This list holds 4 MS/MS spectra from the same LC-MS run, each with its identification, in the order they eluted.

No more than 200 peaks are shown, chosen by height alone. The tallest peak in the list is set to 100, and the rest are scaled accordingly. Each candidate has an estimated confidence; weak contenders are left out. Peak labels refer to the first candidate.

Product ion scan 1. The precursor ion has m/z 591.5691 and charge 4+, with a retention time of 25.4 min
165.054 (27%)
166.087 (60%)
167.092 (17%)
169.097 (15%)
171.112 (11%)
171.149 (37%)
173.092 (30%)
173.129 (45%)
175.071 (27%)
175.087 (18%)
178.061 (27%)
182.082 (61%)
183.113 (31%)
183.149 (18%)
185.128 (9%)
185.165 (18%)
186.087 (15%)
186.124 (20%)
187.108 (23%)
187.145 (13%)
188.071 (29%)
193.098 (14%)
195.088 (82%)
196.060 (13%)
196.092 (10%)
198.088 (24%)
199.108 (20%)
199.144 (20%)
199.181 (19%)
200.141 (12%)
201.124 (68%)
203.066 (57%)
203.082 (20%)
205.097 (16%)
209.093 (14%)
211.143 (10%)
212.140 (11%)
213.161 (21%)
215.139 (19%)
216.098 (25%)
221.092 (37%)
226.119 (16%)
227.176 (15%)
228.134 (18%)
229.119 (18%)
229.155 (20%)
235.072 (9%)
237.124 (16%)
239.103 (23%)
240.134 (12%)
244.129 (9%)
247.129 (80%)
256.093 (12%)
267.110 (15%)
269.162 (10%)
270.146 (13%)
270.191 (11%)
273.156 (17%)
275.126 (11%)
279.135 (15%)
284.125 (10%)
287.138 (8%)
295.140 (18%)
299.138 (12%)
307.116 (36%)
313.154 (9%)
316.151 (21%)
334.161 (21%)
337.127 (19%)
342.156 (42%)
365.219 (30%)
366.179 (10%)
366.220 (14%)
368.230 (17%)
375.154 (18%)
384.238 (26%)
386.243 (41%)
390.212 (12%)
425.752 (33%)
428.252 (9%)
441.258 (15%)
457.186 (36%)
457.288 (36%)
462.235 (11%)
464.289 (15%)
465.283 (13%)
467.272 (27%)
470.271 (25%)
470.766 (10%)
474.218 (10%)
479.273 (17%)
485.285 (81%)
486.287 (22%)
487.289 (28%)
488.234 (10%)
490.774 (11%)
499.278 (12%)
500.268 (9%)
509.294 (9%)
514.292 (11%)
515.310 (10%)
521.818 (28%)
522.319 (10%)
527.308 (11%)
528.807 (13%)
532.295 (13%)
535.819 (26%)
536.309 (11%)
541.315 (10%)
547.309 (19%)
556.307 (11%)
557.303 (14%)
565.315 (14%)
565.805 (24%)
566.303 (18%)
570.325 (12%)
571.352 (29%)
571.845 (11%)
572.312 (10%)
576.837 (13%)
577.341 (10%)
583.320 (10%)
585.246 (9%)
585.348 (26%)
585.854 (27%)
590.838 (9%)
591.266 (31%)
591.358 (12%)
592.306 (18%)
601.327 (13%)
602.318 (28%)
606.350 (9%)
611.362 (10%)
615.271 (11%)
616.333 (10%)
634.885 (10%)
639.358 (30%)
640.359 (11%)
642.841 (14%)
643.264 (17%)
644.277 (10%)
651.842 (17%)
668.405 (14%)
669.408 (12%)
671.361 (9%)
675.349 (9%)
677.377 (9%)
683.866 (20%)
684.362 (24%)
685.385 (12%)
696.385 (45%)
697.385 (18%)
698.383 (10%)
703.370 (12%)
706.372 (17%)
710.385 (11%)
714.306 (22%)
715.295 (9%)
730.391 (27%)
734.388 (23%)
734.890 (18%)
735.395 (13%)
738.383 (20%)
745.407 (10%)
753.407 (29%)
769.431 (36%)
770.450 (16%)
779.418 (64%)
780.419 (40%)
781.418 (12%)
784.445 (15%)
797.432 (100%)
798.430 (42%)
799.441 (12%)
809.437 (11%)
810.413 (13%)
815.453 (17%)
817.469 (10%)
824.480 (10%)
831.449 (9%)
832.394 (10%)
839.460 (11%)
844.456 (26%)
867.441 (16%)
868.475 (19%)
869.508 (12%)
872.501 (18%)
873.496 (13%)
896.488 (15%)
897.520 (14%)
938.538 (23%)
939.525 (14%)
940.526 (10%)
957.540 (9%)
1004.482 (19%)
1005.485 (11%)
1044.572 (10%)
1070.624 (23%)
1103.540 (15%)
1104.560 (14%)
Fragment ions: 166.087 is y1 +F; 237.124 is y2 +A; 365.219 is y3 +K; 183.113 is y3++; 464.289 is y4 +V; 730.391 is y6 +HE; 867.441 is y7 +H; 490.774 is y8++ +I; 547.309 is y9++ +I; 683.866 is y12++ +ASD; 734.388 is y13++ +T; 270.191 is b2 +RI; 384.238 is b3 +N; 485.285 is b4 +T; 639.358 is b6 +PG; 696.385 is b7 +G; 797.432 is b8 +T; 896.488 is b9 +V; 499.278 is b10++ +T; 675.349 is y12-NH3++; 467.272 is b4-H2O; 565.315 is b5-NH3; 779.418 is b8-H2O; 390.212 is b8-H2O++; 457.288 is a4; 611.362 is a6; 769.431 is a8; 198.088 is int(GGT-H2O); 216.098 is int(GGT); 295.140 is int(NTP-H2O); 313.154 is int(NTP); 316.151 is int(SDI); 366.179 is int(HEV); 375.154 is int(TASD); 428.252 is int(EVKA); 366.220 is y3 isotope; 486.287 is b4 isotope; 640.359 is b6 isotope; 684.362 is y12++ isotope; 697.385 is b7 isotope; 698.383 is b7 2nd isotope; 734.890 is y13++ isotope; 735.395 is y13++ 2nd isotope; 780.419 is b8-H2O isotope; 781.418 is b8-H2O 2nd isotope; 798.430 is b8 isotope; 799.441 is b8 2nd isotope
Putative IDs:
1. RINTPGGTVTASDIIHHEVKAF | almost certain, 99%
Modified residues: none; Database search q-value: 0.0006

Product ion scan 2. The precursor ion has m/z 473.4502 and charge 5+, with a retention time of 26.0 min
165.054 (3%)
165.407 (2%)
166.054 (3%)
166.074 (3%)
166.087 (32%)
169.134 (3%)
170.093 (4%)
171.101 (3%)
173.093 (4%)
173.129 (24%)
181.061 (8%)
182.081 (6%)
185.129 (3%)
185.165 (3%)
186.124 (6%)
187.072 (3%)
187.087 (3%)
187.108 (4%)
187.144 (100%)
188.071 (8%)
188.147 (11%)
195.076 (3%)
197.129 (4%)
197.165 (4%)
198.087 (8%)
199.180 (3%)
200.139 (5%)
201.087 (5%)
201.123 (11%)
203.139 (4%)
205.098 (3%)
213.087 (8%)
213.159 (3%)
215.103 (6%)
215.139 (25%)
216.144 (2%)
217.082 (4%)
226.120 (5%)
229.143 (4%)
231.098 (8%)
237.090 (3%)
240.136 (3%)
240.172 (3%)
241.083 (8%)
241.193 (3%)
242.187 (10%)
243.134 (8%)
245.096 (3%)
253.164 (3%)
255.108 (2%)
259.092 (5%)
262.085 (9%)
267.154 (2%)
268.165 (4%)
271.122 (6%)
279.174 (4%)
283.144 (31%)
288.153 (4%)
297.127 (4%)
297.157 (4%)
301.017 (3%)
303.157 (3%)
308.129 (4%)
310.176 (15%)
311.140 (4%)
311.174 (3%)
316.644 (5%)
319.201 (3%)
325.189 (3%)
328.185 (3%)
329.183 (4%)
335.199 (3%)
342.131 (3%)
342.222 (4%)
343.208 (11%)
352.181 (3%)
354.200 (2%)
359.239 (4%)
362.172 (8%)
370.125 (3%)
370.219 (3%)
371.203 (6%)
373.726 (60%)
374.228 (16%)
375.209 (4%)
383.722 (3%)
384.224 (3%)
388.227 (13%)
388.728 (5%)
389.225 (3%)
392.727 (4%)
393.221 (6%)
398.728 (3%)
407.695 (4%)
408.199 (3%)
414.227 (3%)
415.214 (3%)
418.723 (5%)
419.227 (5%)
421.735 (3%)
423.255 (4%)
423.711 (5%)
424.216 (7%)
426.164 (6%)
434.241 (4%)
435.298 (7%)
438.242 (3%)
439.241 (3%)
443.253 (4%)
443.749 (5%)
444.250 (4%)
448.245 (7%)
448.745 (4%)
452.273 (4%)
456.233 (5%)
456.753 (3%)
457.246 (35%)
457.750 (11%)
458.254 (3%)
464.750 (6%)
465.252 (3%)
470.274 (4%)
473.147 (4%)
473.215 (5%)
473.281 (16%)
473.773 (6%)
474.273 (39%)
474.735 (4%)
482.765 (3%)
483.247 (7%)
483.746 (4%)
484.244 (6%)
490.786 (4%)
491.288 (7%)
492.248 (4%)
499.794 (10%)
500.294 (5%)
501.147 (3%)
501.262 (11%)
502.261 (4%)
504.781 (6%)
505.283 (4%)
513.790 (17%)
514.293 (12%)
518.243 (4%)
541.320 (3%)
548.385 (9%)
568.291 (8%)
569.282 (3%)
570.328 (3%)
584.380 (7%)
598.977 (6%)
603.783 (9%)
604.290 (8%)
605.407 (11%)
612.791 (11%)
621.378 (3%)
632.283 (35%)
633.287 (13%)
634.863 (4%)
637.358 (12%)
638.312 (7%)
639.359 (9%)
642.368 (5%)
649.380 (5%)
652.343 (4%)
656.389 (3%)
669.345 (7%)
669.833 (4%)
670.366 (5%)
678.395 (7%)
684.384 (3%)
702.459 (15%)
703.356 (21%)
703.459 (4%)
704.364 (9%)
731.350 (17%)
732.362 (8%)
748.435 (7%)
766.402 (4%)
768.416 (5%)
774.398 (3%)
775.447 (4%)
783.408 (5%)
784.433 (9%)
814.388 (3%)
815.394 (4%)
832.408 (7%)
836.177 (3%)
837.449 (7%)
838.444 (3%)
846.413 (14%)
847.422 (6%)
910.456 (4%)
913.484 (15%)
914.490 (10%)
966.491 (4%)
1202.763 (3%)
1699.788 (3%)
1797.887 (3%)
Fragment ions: 166.087 is y1 +F; 297.127 is y2 +M; 638.312 is y5 +RAN; 766.402 is y6 +K; 837.449 is y7 +A; 419.227 is y7++; 966.491 is y8 +E; 612.791 is y10++ +EE; 484.244 is y12+++ +IL; 669.345 is y17+++; 642.368 is b6; 784.433 is b8 +AA; 392.727 is b8++; 913.484 is b9 +E; 457.246 is b9++; 513.790 is b10++ +I; 570.328 is b11++ +L; 634.863 is b12++ +E; 311.140 is y5-NH3++; 603.783 is y10-H2O++; 383.722 is b8-H2O++; 448.245 is b9-H2O++; 504.781 is b10-H2O++; 311.174 is int(EAK-H2O); 329.183 is int(EAK); 448.745 is b9-H2O++ isotope; 457.750 is b9++ isotope; 458.254 is b9++ 2nd isotope; 505.283 is b10-H2O++ isotope; 514.293 is b10++ isotope; 604.290 is y10-H2O++ isotope; 914.490 is b9 isotope
Putative IDs:
1. AGTKRQAAEILEEEAKRANMF | almost certain, 99%
Modified residues: none; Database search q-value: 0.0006

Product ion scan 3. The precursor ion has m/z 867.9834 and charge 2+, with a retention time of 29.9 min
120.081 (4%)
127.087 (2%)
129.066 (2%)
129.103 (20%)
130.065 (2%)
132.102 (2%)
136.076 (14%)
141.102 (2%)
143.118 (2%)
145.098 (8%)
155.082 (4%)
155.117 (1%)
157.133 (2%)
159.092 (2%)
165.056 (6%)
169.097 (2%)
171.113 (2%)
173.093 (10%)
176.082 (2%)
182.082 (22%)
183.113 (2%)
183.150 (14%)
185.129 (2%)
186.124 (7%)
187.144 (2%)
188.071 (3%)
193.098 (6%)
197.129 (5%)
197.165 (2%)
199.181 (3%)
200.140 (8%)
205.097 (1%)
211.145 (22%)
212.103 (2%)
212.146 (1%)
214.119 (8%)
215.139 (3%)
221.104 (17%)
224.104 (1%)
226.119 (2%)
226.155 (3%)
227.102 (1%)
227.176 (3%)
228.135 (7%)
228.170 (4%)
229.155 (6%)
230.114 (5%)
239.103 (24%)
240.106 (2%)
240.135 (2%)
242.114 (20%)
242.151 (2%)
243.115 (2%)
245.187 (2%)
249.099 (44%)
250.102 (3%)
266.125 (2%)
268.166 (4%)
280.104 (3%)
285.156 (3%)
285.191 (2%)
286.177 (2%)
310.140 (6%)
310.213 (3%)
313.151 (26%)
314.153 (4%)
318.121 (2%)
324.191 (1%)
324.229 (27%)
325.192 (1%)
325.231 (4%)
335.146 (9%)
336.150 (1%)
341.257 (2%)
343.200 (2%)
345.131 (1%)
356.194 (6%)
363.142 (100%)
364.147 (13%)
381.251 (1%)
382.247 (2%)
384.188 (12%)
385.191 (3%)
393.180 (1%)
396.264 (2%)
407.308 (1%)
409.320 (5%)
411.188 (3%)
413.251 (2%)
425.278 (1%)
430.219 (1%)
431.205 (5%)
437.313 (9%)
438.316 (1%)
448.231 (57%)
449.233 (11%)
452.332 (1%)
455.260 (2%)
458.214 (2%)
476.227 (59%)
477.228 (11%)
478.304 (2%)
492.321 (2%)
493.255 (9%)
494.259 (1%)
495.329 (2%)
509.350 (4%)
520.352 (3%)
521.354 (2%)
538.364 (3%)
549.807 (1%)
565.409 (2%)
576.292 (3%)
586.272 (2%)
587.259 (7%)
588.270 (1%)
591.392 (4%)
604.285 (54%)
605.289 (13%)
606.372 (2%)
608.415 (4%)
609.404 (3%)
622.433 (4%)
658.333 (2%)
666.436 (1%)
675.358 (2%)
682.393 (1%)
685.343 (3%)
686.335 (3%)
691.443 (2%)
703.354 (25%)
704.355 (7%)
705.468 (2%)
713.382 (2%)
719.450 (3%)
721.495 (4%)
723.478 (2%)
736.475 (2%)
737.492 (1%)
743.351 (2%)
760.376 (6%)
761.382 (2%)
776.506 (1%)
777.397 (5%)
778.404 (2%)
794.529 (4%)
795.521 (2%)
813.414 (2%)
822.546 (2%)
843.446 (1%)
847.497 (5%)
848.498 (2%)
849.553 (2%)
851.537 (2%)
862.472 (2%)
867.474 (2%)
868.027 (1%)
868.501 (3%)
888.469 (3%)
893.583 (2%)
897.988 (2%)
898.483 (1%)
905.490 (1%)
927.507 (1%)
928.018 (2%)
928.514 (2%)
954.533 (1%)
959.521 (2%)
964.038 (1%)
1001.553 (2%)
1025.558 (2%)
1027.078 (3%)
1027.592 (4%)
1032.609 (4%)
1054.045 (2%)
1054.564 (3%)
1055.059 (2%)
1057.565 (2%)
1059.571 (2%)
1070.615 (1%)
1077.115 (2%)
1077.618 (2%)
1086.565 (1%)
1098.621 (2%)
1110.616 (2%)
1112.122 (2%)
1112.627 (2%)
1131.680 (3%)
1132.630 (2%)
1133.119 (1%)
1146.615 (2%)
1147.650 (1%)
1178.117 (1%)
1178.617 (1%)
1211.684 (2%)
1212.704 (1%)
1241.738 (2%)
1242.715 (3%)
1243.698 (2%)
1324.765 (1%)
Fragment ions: 182.082 is y1 +Y; 239.103 is y2 +G; 310.140 is y3 +A; 411.188 is y4 +T; 847.497 is y8; 1032.609 is y10 +GK; 1131.680 is y11 +V; 249.099 is b2 +[-17.0265]-QH; 363.142 is b3 +N; 476.227 is b4 +I; 604.285 is b5 +Q; 703.354 is b6 +V; 760.376 is b7 +G; 888.469 is b8 +K; 549.807 is b10++ +PL; 1211.684 is b11 +L; 1324.765 is b12 +L; 393.180 is y4-H2O; 1241.738 is y12-H2O; 1242.715 is y12-NH3; 345.131 is b3-H2O; 458.214 is b4-H2O; 586.272 is b5-H2O; 587.259 is b5-NH3; 685.343 is b6-H2O; 743.351 is b7-NH3; 221.104 is a2; 335.146 is a3; 448.231 is a4; 576.292 is a5; 675.358 is a6; 129.066 is int(AG); 145.098 is int(TA-CO); 155.082 is int(TA-H2O); 173.093 is int(TA); 183.150 is int(PL-CO); 186.124 is int(GK); 187.144 is int(LT-CO); 197.129 is int(LT-H2O); 199.181 is int(LL-CO); 200.140 is int(NI-CO); 211.145 is int(PL); 212.103 is int(TAG-H2O); 215.139 is int(LT); 226.155 is int(KP); 227.176 is int(LL); 228.135 is int(NI); 230.114 is int(TAG); 242.151 is int(IQ); 268.166 is int(LTA-H2O); 285.156 is int(QVG); 285.191 is int(VGK); 286.177 is int(LTA); 324.229 is int(PLL); 343.200 is int(LTAG); 356.194 is int(NIQ); 382.247 is int(VGKP); 396.264 is int(GKPL); 413.251 is int(QVGK); 437.313 is int(PLLL); 455.260 is int(NIQV); 493.255 is int(HNIQ); 538.364 is int(PLLLT); 136.076 is imm Y; 212.146 is int(PL) isotope; 240.106 is y2 isotope; 250.102 is b2 isotope; 325.231 is int(PLL) isotope; 336.150 is a3 isotope; 364.147 is b3 isotope; 438.316 is int(PLLL) isotope; 449.233 is a4 isotope; 477.228 is b4 isotope; 494.259 is int(HNIQ) isotope; 605.289 is b5 isotope; 704.355 is b6 isotope; 761.382 is b7 isotope; 848.498 is y8 isotope
Putative IDs:
1. [-17.0265]-QHNIQVGKPLLLTAGY | almost certain, 99%
Modified residues: cyclisation to pyroglutamate on the N-terminus; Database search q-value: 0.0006

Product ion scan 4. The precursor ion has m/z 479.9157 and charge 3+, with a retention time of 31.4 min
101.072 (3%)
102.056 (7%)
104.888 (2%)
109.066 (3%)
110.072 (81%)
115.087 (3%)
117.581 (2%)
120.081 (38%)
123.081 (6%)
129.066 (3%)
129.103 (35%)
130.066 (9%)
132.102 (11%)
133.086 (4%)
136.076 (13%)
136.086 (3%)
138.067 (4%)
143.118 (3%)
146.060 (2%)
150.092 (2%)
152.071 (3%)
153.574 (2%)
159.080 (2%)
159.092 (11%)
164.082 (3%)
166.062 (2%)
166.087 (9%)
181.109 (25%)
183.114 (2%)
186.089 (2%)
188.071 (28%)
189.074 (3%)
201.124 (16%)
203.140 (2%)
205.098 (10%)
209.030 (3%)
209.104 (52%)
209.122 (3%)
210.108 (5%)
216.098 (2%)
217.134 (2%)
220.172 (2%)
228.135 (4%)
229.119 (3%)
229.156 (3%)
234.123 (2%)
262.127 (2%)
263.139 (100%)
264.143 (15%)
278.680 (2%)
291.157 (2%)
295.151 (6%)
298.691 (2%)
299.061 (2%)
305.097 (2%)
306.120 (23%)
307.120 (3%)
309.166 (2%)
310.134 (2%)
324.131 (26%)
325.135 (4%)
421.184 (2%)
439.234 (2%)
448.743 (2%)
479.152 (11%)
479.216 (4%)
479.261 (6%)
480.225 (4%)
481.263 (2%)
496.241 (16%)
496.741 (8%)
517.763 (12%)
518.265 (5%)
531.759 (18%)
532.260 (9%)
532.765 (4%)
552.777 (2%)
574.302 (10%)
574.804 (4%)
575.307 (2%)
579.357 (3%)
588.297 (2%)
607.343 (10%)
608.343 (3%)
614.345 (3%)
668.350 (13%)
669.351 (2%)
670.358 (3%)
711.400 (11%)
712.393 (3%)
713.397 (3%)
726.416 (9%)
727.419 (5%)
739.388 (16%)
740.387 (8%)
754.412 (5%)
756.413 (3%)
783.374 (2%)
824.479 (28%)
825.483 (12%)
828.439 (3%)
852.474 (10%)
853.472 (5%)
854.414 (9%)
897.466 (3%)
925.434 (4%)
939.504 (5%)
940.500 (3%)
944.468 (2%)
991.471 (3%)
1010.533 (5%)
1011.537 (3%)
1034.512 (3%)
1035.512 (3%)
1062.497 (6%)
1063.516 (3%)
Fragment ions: 166.087 is y1 +F; 263.139 is y2 +P; 209.104 is b2 +HA; 324.131 is b3 +D; 421.184 is b4 +P; 991.471 is b8; 496.241 is b8++; 531.759 is b9++ +A; 588.297 is b10++ +I; 306.120 is b3-H2O; 181.109 is a2; 668.350 is int(PLWRD); 739.388 is int(PLWRDA); 110.072 is imm H; 120.081 is imm F; 159.092 is imm W; 210.108 is b2 isotope; 264.143 is y2 isotope; 307.120 is b3-H2O isotope; 325.135 is b3 isotope; 496.741 is b8++ isotope; 532.260 is b9++ isotope; 532.765 is b9++ 2nd isotope; 669.351 is int(PLWRD) isotope; 740.387 is int(PLWRDA) isotope
Putative IDs:
1. HADPLWRDAIPF | almost certain, 99%
Modified residues: none; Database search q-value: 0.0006

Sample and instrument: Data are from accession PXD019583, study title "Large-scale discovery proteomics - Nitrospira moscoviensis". Sample from Nitrospira moscoviensis. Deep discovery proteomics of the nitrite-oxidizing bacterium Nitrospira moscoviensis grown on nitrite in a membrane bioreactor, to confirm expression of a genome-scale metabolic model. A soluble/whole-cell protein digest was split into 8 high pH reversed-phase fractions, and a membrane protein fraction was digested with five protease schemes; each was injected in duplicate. Sample details: strain: M-1; genome: NZ_CP011801.1; material: cells; medium: NOB mineral salts medium with nitrite; setting: membrane bioreactor, steady state; extract: membrane protein fraction (DDM solubilised). The digestion used chymotrypsin. Instrument = Q Exactive.